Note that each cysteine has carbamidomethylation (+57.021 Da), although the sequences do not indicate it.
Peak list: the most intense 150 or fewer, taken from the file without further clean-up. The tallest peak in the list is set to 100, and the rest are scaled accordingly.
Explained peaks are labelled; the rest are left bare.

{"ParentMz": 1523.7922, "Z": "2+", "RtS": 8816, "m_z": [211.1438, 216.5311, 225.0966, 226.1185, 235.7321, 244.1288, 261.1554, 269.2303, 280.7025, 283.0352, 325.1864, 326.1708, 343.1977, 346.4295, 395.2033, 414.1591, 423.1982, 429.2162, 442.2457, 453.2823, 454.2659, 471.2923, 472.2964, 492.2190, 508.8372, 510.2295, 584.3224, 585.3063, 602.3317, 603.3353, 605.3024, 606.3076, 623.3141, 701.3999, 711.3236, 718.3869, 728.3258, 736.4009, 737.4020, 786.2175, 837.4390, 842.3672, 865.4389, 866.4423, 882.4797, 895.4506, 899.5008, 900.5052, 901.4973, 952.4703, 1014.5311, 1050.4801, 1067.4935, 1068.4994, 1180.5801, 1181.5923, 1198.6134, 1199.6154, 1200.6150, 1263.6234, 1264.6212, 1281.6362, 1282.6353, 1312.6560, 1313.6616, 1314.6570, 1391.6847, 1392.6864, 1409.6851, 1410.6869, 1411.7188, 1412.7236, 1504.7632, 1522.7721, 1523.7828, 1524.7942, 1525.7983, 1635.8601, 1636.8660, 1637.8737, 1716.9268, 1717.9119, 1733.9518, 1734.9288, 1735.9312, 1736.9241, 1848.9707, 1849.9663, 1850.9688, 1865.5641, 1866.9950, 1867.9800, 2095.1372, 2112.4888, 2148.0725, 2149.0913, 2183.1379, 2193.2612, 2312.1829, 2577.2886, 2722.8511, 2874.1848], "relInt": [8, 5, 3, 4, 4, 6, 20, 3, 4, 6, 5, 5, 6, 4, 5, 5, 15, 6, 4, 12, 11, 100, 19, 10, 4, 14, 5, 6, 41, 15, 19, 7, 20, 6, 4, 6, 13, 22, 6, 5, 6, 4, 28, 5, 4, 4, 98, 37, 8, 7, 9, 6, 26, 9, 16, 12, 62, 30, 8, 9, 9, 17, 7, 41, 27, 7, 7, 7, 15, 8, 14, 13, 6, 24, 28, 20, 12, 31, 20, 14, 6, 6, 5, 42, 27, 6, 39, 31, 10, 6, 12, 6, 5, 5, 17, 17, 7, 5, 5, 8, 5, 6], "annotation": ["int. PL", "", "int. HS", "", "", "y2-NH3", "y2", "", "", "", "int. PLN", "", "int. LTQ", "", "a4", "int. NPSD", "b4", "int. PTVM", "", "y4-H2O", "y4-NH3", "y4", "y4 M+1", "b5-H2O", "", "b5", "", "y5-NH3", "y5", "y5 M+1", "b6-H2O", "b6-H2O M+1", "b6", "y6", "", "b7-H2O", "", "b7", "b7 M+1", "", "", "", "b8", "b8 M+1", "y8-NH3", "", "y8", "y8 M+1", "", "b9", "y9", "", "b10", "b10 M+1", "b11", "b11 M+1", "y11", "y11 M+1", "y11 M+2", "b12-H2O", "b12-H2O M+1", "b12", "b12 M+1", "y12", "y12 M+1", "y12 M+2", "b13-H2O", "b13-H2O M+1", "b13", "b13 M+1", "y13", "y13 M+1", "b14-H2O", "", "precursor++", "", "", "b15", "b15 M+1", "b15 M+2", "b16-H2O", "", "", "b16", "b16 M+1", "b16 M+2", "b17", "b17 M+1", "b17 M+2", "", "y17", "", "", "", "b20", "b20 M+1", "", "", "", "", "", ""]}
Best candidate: DGIHSLLESDLTQLLVNPSDPTVMPLNK
Est. probability: 99%
Next best: none in contention
Mods: none | Formula: C133H220N34O45S | Precursor error: +0.2 ppm | Intensity explained: 85% | Bond coverage: 19 of 27 | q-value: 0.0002 | Observed mass: 3045.570 Da | Order taken from the database: D1-H4, P18-S19, P21-T22, P25-L26, N27-K28

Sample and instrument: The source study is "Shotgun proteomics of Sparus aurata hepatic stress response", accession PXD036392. The sample was prepared from Sparus aurata. Proteins were subjected to digestion with trypsin. Acquisition was done on Q Exactive.